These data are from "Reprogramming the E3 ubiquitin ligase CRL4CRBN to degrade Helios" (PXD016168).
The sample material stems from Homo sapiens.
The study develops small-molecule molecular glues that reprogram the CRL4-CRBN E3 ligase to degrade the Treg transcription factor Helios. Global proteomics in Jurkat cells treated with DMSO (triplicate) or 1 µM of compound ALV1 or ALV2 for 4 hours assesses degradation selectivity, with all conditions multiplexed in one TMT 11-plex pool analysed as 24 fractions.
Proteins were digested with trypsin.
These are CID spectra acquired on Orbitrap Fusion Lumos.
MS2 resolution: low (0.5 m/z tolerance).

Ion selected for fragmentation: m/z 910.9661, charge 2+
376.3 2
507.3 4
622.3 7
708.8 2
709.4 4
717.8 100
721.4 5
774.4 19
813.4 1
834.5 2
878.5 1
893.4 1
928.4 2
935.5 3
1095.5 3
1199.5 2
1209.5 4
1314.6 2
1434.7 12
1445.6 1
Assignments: 376.3 (y1 +K(+229.16)) | 507.3 (y2 +M) | 622.3 (y3 +D) | 721.4 (y4 +V) | 834.5 (y5 +L) | 935.5 (y6 +T) | 1095.5 (y7 +C(+57.02)) | 1209.5 (y8 +N) | 1434.7 (y10 +PQ) | 717.8 (y10^2) | 774.4 (y11^2 +L) | 1199.5 (b10) | 1314.6 (b11 +D) | 1445.6 (b12 +M) | 708.8 (y10-H2O^2)
Best candidate: SWLPQNC(+57.02)TLVDMK(+229.16) (99%)
Modifications: carbamidomethylation on C7 and a TMT 6/10/11-plex tag on K13; Molecular formula: C77[13C]4H130N19[15N]O23S2; Share of listed intensity explained: 95%; Protein match: Bifunctional phosphoribosylaminoimidazole carboxylase/phosphoribosylaminoimidazole succinocarboxamide synthetase (PAICS, P22234); Protein positions: 179-191; Species: Homo sapiens; Precursor neutral mass: 1819.918 Da